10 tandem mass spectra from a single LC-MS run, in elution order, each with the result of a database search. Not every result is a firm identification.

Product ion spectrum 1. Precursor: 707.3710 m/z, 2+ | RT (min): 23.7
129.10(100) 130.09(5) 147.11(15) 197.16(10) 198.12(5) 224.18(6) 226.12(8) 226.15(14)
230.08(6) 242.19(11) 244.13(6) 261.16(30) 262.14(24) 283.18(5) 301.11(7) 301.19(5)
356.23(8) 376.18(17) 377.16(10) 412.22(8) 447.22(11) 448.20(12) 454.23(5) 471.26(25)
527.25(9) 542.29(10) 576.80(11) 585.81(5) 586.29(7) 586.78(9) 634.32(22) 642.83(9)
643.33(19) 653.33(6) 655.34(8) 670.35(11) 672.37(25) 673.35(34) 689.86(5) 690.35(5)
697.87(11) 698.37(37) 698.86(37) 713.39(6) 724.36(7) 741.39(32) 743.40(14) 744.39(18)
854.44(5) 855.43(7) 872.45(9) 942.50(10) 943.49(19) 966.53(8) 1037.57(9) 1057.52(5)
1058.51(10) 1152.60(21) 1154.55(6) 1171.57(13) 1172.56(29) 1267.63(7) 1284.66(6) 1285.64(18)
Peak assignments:
| m/z | ion |
|---|---|
| 129.10 | y_1-H2O |
| 130.09 | y_1-NH3 |
| 147.11 | y_1 |
| 224.18 | b_2-H2O |
| 226.15 | int. PK |
| 230.08 | int. ND |
| 242.19 | b_2 |
| 244.13 | y_2-H2O |
| 262.14 | y_2 |
| 301.11 | int. NDA |
| 356.23 | b_3 |
| 377.16 | y_3 |
| 412.22 | int. PKAD |
| 448.20 | y_4 |
| 454.23 | b_4-NH3 |
| 471.26 | b_4 |
| 527.25 | int. PKADN(+0.98) |
| 542.29 | b_5 |
| 576.80 | b_11++ |
| 586.78 | y_11++ |
| 634.32 | b_12++ |
| 643.33 | y_12++ |
| 653.33 | b_6-NH3 |
| 655.34 | y_6-H2O |
| 670.35 | b_6 |
| 673.35 | y_6 |
| 698.37 | p-H2O++ |
| 698.86 | p-NH3++ |
| 713.39 | a_7 |
| 724.36 | b_7-NH3 |
| 741.39 | b_7 |
| 744.39 | y_7 |
| 854.44 | y_8-H2O |
| 855.43 | y_8-NH3 |
| 872.45 | y_8 |
| 943.49 | y_9 |
| 966.53 | b_9 |
| 1037.57 | b_10 |
| 1058.51 | y_10 |
| 1152.60 | b_11 |
| 1154.55 | y_11-H2O |
| 1172.56 | y_11 |
| 1267.63 | b_12 |
| 1285.64 | y_12 |
Proposed sequence: KLNDAQAPKADN(+0.98)K, 0.99
Calculated mass: 1412.7260 Da
Error: +1.1 ppm
Organism: Staphylococcus aureus

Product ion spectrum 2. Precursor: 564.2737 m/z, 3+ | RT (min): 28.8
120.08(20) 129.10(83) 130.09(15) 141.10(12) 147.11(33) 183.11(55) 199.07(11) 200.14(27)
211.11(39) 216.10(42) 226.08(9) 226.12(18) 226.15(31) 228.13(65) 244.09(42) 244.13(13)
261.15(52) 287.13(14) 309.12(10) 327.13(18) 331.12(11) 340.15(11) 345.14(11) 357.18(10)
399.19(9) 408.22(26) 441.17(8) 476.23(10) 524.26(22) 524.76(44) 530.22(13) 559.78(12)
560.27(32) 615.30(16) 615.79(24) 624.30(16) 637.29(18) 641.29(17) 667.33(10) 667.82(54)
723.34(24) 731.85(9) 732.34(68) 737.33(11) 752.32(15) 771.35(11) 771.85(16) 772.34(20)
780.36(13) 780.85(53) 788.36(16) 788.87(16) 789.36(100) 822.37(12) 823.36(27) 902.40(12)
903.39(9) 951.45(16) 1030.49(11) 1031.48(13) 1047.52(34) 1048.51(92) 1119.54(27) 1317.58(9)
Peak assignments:
| m/z | ion |
|---|---|
| 120.08 | immonium F |
| 129.10 | y_1-H2O |
| 130.09 | y_1-NH3 |
| 147.11 | y_1 |
| 200.14 | a_2 |
| 211.11 | b_2-NH3 |
| 216.10 | int. SQ |
| 226.08 | int. NE-H2O |
| 226.15 | int. PK |
| 228.13 | b_2 |
| 244.09 | int. NE |
| 244.13 | y_2-NH3 |
| 261.15 | y_2 |
| 287.13 | int. SQA |
| 327.13 | int. ESQ-H2O |
| 331.12 | int. NES |
| 340.15 | b_3-NH3 |
| 345.14 | int. ESQ |
| 357.18 | b_3 |
| 408.22 | y_3 |
| 476.23 | y_8++ |
| 524.76 | y_9++ |
| 560.27 | y_10++ |
| 615.30 | y_11-H2O++ |
| 615.79 | y_11-NH3++ |
| 624.30 | y_11++ |
| 637.29 | y_5 |
| 641.29 | int. PKADNN(+0.98) |
| 667.82 | y_12++ |
| 723.34 | b_7-NH3 |
| 732.34 | y_13++ |
| 752.32 | y_6 |
| 780.36 | y_14-H2O++ |
| 780.85 | y_14-NH3++ |
| 789.36 | y_14++ |
| 823.36 | y_7 |
| 951.45 | y_8 |
| 1030.49 | y_9-H2O |
| 1031.48 | y_9-NH3 |
| 1048.51 | y_9 |
| 1119.54 | y_10 |
Proposed sequence: LNESQAPKADNN(+0.98)FNK, 0.50; LNESQAPKADN(+0.98)NFNK, 0.45
Organism: Staphylococcus aureus

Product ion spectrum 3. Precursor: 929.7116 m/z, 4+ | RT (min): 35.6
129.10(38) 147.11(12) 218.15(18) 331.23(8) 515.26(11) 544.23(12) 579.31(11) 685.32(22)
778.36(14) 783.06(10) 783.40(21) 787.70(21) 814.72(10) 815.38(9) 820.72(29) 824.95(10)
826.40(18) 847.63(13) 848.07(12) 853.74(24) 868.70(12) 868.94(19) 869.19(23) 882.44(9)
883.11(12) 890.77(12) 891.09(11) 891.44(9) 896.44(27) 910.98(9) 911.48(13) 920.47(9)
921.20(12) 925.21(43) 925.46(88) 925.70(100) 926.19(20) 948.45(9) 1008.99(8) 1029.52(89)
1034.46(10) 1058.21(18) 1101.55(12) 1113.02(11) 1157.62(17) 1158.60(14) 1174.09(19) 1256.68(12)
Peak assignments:
| m/z | ion |
|---|---|
| 129.10 | y_1-H2O |
| 147.11 | y_1 |
| 218.15 | y_2 |
| 331.23 | y_3 |
| 515.26 | y_10++ |
| 544.23 | b_5 |
| 579.31 | y_11++ |
| 685.32 | b_13++ |
| 783.06 | y_23+++ |
| 783.40 | y_23+++ isotope |
| 787.70 | b_23+++ |
| 820.72 | b_24+++ |
| 824.95 | y_16++ |
| 826.40 | b_8 |
| 853.74 | b_25+++ |
| 896.44 | b_26+++ |
| 910.98 | y_18++ |
| 911.48 | y_18++ isotope |
| 925.21 | p-H2O++++ |
| 925.46 | p-NH3++++ |
| 925.70 | p-NH3++++ isotope |
| 948.45 | b_18++ |
| 1029.52 | y_10 |
| 1034.46 | b_20++ |
| 1058.21 | y_31+++ |
| 1157.62 | y_11 |
| 1174.09 | y_23++ |
| 1256.68 | y_12 |
Proposed sequence: EDGNKPGKEDGNKPGKEDGN(+0.98)GVHVVKPGDTVNDIAK, 0.90
Calculated mass: 3714.8085 Da
Error: +2.4 ppm
Organism: Staphylococcus aureus

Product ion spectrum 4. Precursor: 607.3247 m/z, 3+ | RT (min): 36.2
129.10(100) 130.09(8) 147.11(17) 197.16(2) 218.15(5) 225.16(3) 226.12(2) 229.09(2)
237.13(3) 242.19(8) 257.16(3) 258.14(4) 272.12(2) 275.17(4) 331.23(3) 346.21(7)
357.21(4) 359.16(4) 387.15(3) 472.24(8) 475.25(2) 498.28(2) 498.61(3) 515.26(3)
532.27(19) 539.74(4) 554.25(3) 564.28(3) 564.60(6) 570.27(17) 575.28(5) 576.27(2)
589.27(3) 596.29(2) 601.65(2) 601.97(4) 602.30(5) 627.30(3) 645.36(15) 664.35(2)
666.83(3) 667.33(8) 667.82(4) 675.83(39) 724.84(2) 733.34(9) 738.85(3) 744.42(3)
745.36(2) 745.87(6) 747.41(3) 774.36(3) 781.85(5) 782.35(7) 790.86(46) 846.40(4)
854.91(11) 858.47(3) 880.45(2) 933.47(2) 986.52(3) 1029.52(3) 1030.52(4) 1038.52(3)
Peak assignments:
| m/z | ion |
|---|---|
| 129.10 | y_1-H2O |
| 130.09 | y_1-NH3 |
| 147.11 | y_1 |
| 218.15 | y_2 |
| 229.09 | b_3 |
| 331.23 | y_3 |
| 515.26 | y_10++ |
| 564.28 | b_6 |
| 601.65 | p-NH3+++ |
| 1029.52 | y_10 |
| 1030.52 | y_10 isotope |
Proposed sequence: GNGVHVVKPGDTVNDIAK, 0.80; something else, 0.20

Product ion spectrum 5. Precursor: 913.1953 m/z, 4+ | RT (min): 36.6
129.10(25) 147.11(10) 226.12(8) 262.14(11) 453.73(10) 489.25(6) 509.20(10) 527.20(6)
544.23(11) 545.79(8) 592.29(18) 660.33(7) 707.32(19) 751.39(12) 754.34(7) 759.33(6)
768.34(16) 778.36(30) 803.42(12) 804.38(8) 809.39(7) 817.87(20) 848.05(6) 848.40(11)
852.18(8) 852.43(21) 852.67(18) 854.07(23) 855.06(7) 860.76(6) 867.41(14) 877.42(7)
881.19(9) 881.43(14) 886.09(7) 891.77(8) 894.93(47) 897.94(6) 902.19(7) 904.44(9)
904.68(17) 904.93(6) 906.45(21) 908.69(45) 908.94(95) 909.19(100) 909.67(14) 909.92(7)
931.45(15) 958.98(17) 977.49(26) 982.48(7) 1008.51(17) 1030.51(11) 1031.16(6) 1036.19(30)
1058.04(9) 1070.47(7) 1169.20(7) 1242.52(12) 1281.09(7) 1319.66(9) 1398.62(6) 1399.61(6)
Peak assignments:
| m/z | ion |
|---|---|
| 129.10 | y_1-H2O |
| 147.11 | y_1 |
| 262.14 | y_2 |
| 453.73 | y_9++ |
| 489.25 | y_10++ |
| 527.20 | b_5-NH3 |
| 544.23 | b_5 |
| 545.79 | y_11++ |
| 592.29 | y_6 |
| 660.33 | y_13++ |
| 707.32 | y_7 |
| 751.39 | y_22+++ |
| 759.33 | b_15-H2O++ |
| 768.34 | b_15++ |
| 778.36 | y_8 |
| 803.42 | y_24+++ |
| 817.87 | b_16++ |
| 854.07 | b_25+++ |
| 867.41 | b_17++ |
| 891.77 | b_26+++ |
| 894.93 | y_18++ |
| 906.45 | y_9 |
| 908.69 | p-H2O++++ |
| 908.94 | p-NH3++++ |
| 909.19 | p-NH3++++ isotope |
| 931.45 | b_18++ |
| 958.98 | y_19++ |
| 977.49 | y_10 |
| 1008.51 | y_20++ |
| 1036.19 | y_31+++ |
| 1058.04 | y_21++ |
| 1070.47 | b_10 |
| 1242.52 | b_12 |
| 1398.62 | b_14 |
Proposed sequence: EDGNKPGKEDGN(+0.98)GVHVVKPGDTVNDIAKAN(+0.98)GTTADK, 0.85; something else, 0.15
Calculated mass: 3648.7503 Da
Error: +0.5 ppm
Organism: Staphylococcus aureus

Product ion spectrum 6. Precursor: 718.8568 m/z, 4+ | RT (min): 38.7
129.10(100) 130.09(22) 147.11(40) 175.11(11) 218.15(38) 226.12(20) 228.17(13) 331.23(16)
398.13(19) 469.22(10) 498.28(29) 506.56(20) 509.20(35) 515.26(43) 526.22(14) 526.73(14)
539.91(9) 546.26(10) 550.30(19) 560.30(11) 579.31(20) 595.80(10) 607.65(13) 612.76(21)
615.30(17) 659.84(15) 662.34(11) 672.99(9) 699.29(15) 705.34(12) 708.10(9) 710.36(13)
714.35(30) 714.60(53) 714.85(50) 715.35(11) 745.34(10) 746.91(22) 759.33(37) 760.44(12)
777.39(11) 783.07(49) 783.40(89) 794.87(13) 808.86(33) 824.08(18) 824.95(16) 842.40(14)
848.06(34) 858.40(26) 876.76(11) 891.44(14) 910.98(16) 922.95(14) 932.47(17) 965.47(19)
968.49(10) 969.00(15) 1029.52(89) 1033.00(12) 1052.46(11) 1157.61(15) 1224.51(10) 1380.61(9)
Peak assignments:
| m/z | ion |
|---|---|
| 129.10 | y_1-H2O |
| 130.09 | y_1-NH3 |
| 147.11 | y_1 |
| 218.15 | y_2 |
| 228.17 | int. VK |
| 331.23 | y_3 |
| 398.13 | b_4-H2O |
| 469.22 | b_9-H2O++ |
| 498.28 | y_14+++ |
| 506.56 | b_15+++ |
| 515.26 | y_10++ |
| 526.22 | b_5-H2O |
| 526.73 | b_10-H2O++ |
| 550.30 | y_16+++ |
| 560.30 | y_5 |
| 579.31 | y_11++ |
| 612.76 | b_12++ |
| 615.30 | b_18+++ |
| 714.35 | p-H2O++++ |
| 714.60 | p-NH3++++ |
| 714.85 | p-NH3++++ isotope |
| 746.91 | y_14++ |
| 759.33 | b_15++ |
| 808.86 | b_16++ |
| 824.95 | y_16++ |
| 848.06 | b_25+++ |
| 858.40 | b_17++ |
| 932.47 | y_9 |
| 1029.52 | y_10 |
| 1052.46 | b_10-H2O |
| 1157.61 | y_11 |
| 1224.51 | b_12 |
| 1380.61 | b_14 |
Proposed sequence: EDGNKPGKEDGN(-17.03)GVHVVKPGDTVNDIAK, 0.35; something else, 0.65

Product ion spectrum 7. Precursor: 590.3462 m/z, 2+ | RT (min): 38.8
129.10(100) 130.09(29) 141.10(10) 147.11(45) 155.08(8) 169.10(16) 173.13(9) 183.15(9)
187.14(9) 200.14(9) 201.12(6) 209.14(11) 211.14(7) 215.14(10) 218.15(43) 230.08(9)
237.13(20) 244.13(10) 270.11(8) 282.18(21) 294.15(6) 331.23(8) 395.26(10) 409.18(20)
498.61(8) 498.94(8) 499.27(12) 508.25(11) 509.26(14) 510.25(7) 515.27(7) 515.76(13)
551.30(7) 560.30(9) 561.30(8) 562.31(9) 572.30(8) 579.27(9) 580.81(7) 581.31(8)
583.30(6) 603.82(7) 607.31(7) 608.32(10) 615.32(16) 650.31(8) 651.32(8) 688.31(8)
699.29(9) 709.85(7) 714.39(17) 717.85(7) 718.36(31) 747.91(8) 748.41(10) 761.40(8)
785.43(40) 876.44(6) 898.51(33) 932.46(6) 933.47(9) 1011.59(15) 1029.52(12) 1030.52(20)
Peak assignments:
| m/z | ion |
|---|---|
| 141.10 | a_2 |
| 169.10 | b_2 |
| 244.13 | y_2 |
| 282.18 | b_3 |
| 395.26 | b_4 |
| 615.32 | y_5 |
| 714.39 | y_6 |
| 785.43 | y_7 |
| 898.51 | y_8 |
| 1011.59 | y_9 |
Proposed sequence: APIIAVTRNPQ, 0.99
Calculated mass: 1178.6772 Da
Error: +0.6 ppm
Organism: Homo sapiens
Termini: one end was not made by the enzyme

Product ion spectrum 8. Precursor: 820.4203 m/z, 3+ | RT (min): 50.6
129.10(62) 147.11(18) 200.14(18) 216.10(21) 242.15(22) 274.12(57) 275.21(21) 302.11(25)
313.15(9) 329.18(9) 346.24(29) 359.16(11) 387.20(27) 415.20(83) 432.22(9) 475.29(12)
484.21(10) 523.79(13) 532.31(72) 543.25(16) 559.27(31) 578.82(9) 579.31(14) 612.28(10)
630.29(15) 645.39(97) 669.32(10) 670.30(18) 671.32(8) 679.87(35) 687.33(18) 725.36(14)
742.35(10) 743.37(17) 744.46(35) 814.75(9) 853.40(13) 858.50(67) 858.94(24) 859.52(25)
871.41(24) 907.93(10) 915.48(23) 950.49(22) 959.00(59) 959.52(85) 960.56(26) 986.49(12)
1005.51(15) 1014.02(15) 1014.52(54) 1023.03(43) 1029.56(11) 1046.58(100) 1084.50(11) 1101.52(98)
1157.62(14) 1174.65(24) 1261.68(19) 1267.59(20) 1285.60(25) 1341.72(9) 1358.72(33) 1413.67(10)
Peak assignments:
| m/z | ion |
|---|---|
| 129.10 | y_1-H2O |
| 147.11 | y_1 |
| 200.14 | int. AK |
| 216.10 | int. QS |
| 242.15 | int. IQ |
| 274.12 | a_3 |
| 275.21 | y_2 |
| 302.11 | b_3 |
| 313.15 | int. PSQ |
| 329.18 | int. IQS |
| 346.24 | y_3 |
| 359.16 | int. KDD |
| 387.20 | a_4 |
| 415.20 | b_4 |
| 475.29 | y_4 |
| 523.79 | y_10++ |
| 532.31 | y_5 |
| 543.25 | b_5 |
| 578.82 | y_11-H2O++ |
| 579.31 | y_11-NH3++ |
| 612.28 | b_6-H2O |
| 630.29 | b_6 |
| 645.39 | y_6 |
| 679.87 | y_13++ |
| 725.36 | b_7-H2O |
| 743.37 | b_7 |
| 744.46 | y_7 |
| 814.75 | p-NH3+++ |
| 858.50 | y_8 |
| 858.94 | y_16++ |
| 907.93 | b_17++ |
| 915.48 | y_17++ |
| 950.49 | y_18-NH3++ |
| 959.00 | y_18++ |
| 986.49 | b_9 |
| 1014.02 | y_19-H2O++ |
| 1014.52 | y_19-NH3++ |
| 1023.03 | y_19++ |
| 1029.56 | y_10-NH3 |
| 1046.58 | y_10 |
| 1084.50 | b_10-NH3 |
| 1101.52 | b_10 |
| 1157.62 | y_11-NH3 |
| 1174.65 | y_11 |
| 1261.68 | y_12 |
| 1267.59 | b_12-H2O |
| 1285.60 | b_12 |
| 1358.72 | y_13 |
| 1413.67 | b_13 |
Proposed sequence: N(-17.03)GFIQSLKDDPSQSTNVLGEAKK, 0.65; something else, 0.35

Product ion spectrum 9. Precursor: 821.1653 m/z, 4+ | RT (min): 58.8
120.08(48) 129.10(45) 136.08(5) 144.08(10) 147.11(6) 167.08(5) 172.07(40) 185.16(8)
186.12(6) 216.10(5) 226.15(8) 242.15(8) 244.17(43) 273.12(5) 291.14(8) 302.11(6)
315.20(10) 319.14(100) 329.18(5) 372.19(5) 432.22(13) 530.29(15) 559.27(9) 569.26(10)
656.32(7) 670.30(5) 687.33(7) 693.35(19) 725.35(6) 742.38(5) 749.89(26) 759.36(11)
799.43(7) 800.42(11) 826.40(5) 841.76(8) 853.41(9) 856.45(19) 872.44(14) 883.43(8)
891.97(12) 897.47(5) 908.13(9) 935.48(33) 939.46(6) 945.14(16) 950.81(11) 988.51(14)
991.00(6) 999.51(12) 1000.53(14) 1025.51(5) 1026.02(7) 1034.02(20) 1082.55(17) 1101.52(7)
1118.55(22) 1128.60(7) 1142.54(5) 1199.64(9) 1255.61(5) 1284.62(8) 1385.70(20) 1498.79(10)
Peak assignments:
| m/z | ion |
|---|---|
| 120.08 | immonium F |
| 129.10 | y_1-H2O |
| 144.08 | a_2 |
| 147.11 | y_1 |
| 167.08 | int. PS(-18.01) |
| 172.07 | b_2 |
| 216.10 | int. QS |
| 226.15 | y_2-H2O |
| 242.15 | int. IQ |
| 244.17 | y_2 |
| 273.12 | int. SAN |
| 291.14 | a_3 |
| 302.11 | b_3-NH3 |
| 315.20 | y_3 |
| 319.14 | b_3 |
| 329.18 | int. IQS |
| 372.19 | int. SANV |
| 432.22 | b_4 |
| 530.29 | y_5 |
| 656.32 | y_12-NH3++ |
| 693.35 | y_13++ |
| 749.89 | y_14++ |
| 759.36 | y_7 |
| 799.43 | y_15++ |
| 841.76 | b_24+++ |
| 856.45 | y_16++ |
| 872.44 | y_8 |
| 883.43 | b_17-H2O++ |
| 891.97 | y_17++ |
| 908.13 | y_26+++ |
| 935.48 | y_18++ |
| 950.81 | y_27+++ |
| 988.51 | y_28+++ |
| 991.00 | y_19-NH3++ |
| 999.51 | y_19++ |
| 1000.53 | y_9 |
| 1025.51 | y_20-NH3++ |
| 1026.02 | y_20-NH3++ isotope |
| 1034.02 | y_20++ |
| 1082.55 | y_21++ |
| 1101.52 | b_10-NH3 |
| 1118.55 | b_10 |
| 1128.60 | y_10 |
| 1199.64 | y_11 |
| 1284.62 | b_12 |
| 1385.70 | y_13 |
| 1498.79 | y_14 |
Proposed sequence: NGFIQSLKDDPS(-18.01)QSANVLGEAQKLNDSQAPK, 0.90
Calculated mass: 3280.6324 Da
Error: -0.1 ppm
Organism: Staphylococcus aureus

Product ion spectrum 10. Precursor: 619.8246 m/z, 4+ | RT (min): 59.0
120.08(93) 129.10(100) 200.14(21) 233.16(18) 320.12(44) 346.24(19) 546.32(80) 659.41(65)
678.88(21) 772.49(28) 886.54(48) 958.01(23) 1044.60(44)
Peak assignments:
| m/z | ion |
|---|---|
| 120.08 | immonium F |
| 129.10 | y_1-H2O |
| 200.14 | int. AK |
| 320.12 | b_3 |
| 346.24 | y_3 |
| 546.32 | y_5 |
| 659.41 | y_6 |
| 678.88 | y_13++ |
| 772.49 | y_7 |
| 886.54 | y_8 |
| 958.01 | y_18++ |
| 1044.60 | y_10 |
Proposed sequence: N(+0.98)GFIQSLKDDPSQSANLLAEAKK via the M+1 peak, 0.90
Calculated mass: 2474.2653 Da
Organism: Staphylococcus aureus

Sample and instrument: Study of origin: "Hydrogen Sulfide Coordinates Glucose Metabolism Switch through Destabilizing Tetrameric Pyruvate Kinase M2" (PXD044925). Organism(s): Homo sapiens. NaHS (100 nM, 30 min) then MMTS; anti-PKM2 immunoprecipitation; on-bead IAM alkylation, Lys-C/trypsin digestion, C18 desalting; nanoLC C18 BEH, Orbitrap Elite DDA top15 HCD with targeted inclusion list. The sample: strain: MDA-MB-231; material: cell lysate; treatment: sodium hydrosulfide (NaHS); dose: 100 nM for 30 min; extract: anti-PKM2 immunoprecipitation. The sample was digested using trypsin. Fragmented by HCD.